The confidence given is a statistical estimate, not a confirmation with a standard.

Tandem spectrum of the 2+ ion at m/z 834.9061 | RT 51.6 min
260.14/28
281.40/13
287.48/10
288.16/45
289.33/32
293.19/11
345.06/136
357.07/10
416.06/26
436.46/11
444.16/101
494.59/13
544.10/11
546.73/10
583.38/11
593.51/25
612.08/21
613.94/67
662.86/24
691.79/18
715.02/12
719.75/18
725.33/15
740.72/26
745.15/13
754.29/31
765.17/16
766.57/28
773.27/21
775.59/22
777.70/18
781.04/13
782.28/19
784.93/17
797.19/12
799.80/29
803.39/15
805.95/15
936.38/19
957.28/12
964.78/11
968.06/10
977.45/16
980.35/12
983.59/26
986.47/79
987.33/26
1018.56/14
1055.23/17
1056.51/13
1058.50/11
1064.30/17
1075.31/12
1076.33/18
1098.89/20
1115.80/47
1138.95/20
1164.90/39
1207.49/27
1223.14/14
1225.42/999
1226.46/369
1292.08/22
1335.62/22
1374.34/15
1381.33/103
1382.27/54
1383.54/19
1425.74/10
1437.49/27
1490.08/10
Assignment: [Carbamidomethyl]-MVGVPAAFDMM[Oxidation]LTGR
Confidence: 80%
Alternative assignments: [Carbamidomethyl]-MVGVPAAFDM[Oxidation]MLTGR (5%); something else (15%)
Peak annotations, assuming the first:
260.14,a2
288.16,b2
345.06,b3
416.06,a4
444.16,b4
612.08,b6
662.86,y12^2
740.72,y14^2
986.47,y8
987.33,y8 iso1
1207.49,y11-H2O
1225.42,y11
1226.46,y11 iso1
1381.33,y13
1382.27,y13 iso1
1437.49,b13

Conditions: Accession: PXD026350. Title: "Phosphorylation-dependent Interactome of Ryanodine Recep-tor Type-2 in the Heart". The sample originates from Mus musculus. Sample details: material: heart ventricle lysate. The protease used was trypsin. Instrument: LTQ Orbitrap Discovery; fragmentation: CID. MS2 resolution: low (0.5 m/z tolerance).